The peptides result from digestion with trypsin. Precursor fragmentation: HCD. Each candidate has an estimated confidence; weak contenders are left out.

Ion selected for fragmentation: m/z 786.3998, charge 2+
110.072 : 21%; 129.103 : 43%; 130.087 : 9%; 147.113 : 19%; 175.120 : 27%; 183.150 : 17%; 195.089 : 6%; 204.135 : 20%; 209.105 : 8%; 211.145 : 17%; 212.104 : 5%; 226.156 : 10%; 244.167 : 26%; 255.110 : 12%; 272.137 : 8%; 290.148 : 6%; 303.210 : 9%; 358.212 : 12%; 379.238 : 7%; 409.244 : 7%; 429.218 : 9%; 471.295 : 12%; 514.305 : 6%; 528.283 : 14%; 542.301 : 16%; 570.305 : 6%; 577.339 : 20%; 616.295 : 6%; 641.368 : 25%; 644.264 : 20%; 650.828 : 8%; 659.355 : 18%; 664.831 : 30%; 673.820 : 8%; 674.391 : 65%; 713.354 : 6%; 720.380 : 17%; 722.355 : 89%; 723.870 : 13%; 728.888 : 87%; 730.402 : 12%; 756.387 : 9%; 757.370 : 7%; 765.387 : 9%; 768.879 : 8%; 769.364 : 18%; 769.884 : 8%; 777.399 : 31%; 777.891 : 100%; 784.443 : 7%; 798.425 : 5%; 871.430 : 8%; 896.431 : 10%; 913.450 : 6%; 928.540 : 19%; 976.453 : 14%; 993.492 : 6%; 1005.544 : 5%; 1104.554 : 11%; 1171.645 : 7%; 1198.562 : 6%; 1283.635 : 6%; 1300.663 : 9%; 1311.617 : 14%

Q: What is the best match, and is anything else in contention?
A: DRENEIRPFGNPK
Probability: 0.99

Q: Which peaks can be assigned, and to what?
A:
- y1, 147.11
- y2, 244.17
- y3, 358.21
- y6, 659.36
- y8, 928.54
- y10, 1171.65
- y11, 1300.66
- y11^2+, 650.83
- y12^2+, 728.89
- b2, 272.14
- b5, 644.26
- b7, 913.45
- b11^2+, 664.83
- b12^2+, 713.35
- y1-H2O, 129.10
- y1-NH3, 130.09
- y2-H2O, 226.16
- y7-NH3, 798.43
- y11-NH3, 1283.64
- y12-NH3^2+, 720.38
- b2-NH3, 255.11
- b7-NH3, 896.43
- b8-NH3, 993.49
- b11-NH3, 1311.62
- p-H2O^2+, 777.40
- p-NH3^2+, 777.89
- int. NP, 212.10